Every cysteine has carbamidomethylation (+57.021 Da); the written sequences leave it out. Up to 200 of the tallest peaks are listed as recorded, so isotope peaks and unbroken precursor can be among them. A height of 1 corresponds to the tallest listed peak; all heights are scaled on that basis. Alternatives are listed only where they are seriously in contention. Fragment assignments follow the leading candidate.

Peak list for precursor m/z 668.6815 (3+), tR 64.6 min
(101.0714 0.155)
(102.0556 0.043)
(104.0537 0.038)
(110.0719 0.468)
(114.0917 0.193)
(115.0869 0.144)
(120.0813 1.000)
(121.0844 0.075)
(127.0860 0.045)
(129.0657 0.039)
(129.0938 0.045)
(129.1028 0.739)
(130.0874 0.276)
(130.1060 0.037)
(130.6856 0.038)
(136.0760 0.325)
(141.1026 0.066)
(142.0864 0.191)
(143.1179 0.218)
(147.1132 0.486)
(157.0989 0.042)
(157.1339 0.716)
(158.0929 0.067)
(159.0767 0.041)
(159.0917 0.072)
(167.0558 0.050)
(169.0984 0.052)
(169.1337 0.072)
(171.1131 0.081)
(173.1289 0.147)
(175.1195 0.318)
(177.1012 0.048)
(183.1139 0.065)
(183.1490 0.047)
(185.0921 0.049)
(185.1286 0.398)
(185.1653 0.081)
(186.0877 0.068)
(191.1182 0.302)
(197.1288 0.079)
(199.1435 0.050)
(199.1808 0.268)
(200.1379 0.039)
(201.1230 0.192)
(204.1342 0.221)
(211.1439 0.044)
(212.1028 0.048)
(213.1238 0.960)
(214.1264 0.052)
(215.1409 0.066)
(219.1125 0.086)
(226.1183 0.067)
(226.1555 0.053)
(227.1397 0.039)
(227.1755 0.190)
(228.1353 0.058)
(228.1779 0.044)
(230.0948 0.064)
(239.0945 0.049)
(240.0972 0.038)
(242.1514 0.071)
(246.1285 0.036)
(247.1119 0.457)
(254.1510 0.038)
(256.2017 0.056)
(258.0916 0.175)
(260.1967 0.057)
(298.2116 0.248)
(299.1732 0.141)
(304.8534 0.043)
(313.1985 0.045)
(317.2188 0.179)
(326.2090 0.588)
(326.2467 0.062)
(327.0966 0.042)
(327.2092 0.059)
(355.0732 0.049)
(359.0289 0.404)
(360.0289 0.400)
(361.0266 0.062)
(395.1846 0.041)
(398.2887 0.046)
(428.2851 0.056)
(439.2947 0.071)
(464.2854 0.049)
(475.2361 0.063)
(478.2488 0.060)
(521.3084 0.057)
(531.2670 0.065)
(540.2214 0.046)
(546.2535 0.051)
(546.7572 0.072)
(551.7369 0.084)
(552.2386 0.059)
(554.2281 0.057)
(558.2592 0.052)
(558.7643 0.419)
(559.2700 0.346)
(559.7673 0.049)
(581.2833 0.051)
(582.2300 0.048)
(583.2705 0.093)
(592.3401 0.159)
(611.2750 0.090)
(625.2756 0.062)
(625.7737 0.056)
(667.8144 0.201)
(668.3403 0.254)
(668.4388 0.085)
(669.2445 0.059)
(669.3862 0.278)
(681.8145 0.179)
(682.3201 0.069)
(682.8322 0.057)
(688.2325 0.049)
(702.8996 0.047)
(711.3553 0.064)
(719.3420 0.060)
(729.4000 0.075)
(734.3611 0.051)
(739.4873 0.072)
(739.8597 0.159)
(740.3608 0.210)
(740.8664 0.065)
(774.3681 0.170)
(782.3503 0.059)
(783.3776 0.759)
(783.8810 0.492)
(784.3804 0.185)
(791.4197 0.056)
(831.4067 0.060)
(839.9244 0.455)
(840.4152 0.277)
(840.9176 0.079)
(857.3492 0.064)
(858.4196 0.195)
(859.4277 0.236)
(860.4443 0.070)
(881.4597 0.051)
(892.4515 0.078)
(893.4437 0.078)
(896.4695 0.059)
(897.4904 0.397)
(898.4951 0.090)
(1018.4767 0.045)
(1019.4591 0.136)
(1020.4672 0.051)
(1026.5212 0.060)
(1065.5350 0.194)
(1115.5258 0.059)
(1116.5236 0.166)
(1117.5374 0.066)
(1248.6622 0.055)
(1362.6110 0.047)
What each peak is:
101.0714,internal-AG-CO
102.0556,imm E
110.0719,imm H
114.0917,a1
120.0813,imm F
121.0844,imm F M+1
129.0657,internal-AG
129.1028,y1-H2O
130.0874,y1-NH3
130.1060,y1-H2O M+1
141.1026,internal-PA-CO
142.0864,b1
143.1179,internal-IG-CO
147.1132,y1
169.0984,internal-PA
171.1131,internal-IG
173.1289,internal-LS-CO
183.1139,internal-LS-H2O
185.1286,a2
199.1808,internal-LL-CO
201.1230,internal-LS
204.1342,y2
213.1238,b2
214.1264,b2 M+1
227.1755,internal-LL
228.1779,internal-LL M+1
298.2116,a3
317.2188,y3
326.2090,b3
327.2092,b3 M+1
439.2947,b4
464.2854,y4
521.3084,y5
581.2833,internal-PAHAGF
592.3401,y6
682.8322,y14++
711.3553,y15++
729.4000,y7
739.8597,y16++
740.3608,y16++ M+1
740.8664,y16++ M+2
774.3681,y17-H2O++
783.3776,y17++
783.8810,y17++ M+1
784.3804,y17++ M+2
831.4067,y18-NH3++
839.9244,y18++
896.4695,y19++
897.4904,y9
898.4951,y9 M+1
1026.5212,y10
Putative peptide: [+42.0106]-VALLSGGGSGHEPAHAGFIGK
Probability: 0.99
Chemical formula: C89H138N26O27 | Monoisotopic mass: 2003.0225 Da | Precursor mass error: +0.1 ppm | Backbone bonds with an ion: 16 of 20 | Protein match: Triokinase/FMN cyclase (TKFC, Q3LXA3) | Residues: 49-69 | Neutral mass: 2003.023 Da

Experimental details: Organism of origin: Homo sapiens. Recorded for this sample: material: liver tissue; method: LC-MS/MS, Q Exactive HF. The digestion used trypsin. Fragmentation mode: HCD.